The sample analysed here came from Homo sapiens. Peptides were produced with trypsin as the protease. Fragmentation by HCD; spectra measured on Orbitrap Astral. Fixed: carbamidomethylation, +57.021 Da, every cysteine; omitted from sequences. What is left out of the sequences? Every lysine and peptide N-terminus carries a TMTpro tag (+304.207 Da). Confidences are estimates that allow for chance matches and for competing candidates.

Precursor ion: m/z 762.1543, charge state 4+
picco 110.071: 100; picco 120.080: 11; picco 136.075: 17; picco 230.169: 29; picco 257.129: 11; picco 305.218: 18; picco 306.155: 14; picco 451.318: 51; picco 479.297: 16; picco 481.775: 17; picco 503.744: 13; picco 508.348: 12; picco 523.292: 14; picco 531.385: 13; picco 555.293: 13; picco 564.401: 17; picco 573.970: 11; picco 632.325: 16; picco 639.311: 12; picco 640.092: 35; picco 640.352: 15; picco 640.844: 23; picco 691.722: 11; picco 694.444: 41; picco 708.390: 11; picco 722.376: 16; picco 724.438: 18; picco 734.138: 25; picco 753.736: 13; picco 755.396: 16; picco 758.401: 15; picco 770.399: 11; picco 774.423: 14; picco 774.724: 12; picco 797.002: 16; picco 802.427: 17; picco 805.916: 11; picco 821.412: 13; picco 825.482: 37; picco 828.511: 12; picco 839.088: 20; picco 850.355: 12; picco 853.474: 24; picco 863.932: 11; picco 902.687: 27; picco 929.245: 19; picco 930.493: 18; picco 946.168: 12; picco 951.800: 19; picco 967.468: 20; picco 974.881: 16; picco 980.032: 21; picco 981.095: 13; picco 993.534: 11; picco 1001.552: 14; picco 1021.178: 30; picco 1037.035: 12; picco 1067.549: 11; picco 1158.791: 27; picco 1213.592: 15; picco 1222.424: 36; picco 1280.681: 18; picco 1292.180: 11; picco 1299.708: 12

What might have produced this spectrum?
{"LLYMHM[+15.9949]LGYPAHFGQLECLK": "99%"}

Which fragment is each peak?
- 451.32: y1
- 564.40: y2
- 724.44: y3
- 853.47: y4
- 802.43: y11^2+
- 839.09: y18^3+
- 531.39: b2
- 694.44: b3
- 825.48: b4
- 481.78: b5^2+
- 555.29: b6^2+
- 640.35: b8^2+
- 770.40: b10^2+
- 805.92: b11^2+
- 632.33: b13^3+
- 774.72: b17^3+
- 1280.68: y8-H2O
- 640.84: y8-H2O^2+
- 306.16: internal-PAH
- 110.07: immonium H
- 120.08: immonium F
- 136.08: immonium Y

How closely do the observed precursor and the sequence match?
Computed m/z 762.1557, giving -1.8 ppm error.

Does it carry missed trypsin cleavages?
None were missed.